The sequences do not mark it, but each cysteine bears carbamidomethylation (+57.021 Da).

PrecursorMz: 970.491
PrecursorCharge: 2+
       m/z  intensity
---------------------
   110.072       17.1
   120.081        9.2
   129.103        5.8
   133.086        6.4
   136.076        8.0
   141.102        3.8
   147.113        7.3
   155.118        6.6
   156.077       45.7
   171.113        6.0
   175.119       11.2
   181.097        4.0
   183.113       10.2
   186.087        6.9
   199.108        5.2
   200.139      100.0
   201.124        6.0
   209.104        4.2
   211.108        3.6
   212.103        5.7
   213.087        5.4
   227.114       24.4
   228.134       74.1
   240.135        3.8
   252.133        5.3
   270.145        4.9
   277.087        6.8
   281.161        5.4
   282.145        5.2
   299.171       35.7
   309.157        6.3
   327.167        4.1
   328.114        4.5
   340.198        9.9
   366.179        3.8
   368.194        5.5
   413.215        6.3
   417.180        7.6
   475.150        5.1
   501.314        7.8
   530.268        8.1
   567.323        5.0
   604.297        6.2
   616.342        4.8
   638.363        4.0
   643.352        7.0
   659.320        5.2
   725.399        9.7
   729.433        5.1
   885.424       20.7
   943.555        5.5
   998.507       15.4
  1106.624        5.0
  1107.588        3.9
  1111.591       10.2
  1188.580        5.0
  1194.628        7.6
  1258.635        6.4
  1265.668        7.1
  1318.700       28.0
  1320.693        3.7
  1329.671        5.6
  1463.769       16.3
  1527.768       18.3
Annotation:
- y1 +H, 156.077
- y2 +A, 227.114
- y3 +L, 340.198
- y5 +NL, 567.323
- y6 +A, 638.363
- y7 +S, 725.399
- y8 +C, 885.424
- y9 +L, 998.507
- y10 +L, 1111.591
- y11 +M(ox), 1258.635
- y12 +A, 1329.671
- y14 +PT, 1527.768
- b2 +NI, 228.134
- b3 +A, 299.171
- b4 +N, 413.215
- y2-18, 209.104
- y11-64, 1194.628
- y12-64, 1265.668
- y14-64, 1463.769
- b2-17, 211.108
- b3-18, 281.161
- b3-17, 282.145
- a2, 200.139
- PT-28 internal, 171.113
- PT-18 internal, 181.097
- AN internal, 186.087
- PT internal, 199.108
- NP internal, 212.103
- PTA-18 internal, 252.133
- PTA internal, 270.145
- PTAM(ox) internal, 417.180
- PTAM(ox)L internal, 530.268
- PTAM(ox)LL internal, 643.352
- H immonium, 110.072
Peptide call: NIANPTAM(ox)LLCSANLLAH [confident, 99%]
Chemical formula: C82H138N24O26S2 | Bond coverage: 14 of 17 | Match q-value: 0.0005 | Termini: one end was not made by the enzyme

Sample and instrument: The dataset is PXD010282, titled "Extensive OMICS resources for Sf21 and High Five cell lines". The study covers Spodoptera frugiperda and Trichoplusia ni. Conditions of this sample: strain: Sf21; material: cells; extract: tryptic peptides, high pH reversed-phase prefractionated; method: MaxQuant Andromeda peak list, HCD FTMS. Digested with trypsin. The peak lists were processed by MaxQuant, which moves fragments of known charge to their 1+ m/z.